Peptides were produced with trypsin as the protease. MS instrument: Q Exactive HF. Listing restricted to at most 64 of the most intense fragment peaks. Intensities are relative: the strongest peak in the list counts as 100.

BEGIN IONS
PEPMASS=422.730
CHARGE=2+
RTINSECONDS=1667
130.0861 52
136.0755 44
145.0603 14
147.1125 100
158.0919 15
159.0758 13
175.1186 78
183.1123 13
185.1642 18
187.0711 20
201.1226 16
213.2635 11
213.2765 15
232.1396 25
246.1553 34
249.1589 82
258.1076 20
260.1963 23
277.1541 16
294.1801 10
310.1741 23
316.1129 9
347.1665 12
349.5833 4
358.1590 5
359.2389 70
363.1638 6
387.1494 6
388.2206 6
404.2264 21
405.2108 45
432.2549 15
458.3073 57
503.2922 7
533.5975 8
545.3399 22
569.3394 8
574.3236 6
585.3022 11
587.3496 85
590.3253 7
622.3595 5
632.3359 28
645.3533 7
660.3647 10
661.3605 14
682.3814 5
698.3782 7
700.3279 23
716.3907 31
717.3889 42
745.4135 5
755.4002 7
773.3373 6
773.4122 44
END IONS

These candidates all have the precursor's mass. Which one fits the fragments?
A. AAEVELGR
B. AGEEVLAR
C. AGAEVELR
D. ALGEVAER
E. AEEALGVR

B, peptide AGEEVLAR. Matched b and y fragment ions: 3 for A, 10 for B, 4 for C, 2 for D and 2 for E.

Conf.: confident, 99%
Labelled peaks: y1 at 175.12, y2 at 246.16, y3 at 359.24, y4 at 458.31, y5 at 587.35, y5++ at 294.18, y6 at 716.39, y7 at 773.41, b3 at 258.11, b4 at 387.15, y1-NH3 at 158.09, y5-H2O at 569.34, y6-H2O at 698.38, y7-H2O at 755.40, int GEE at 316.11, int EEV at 358.16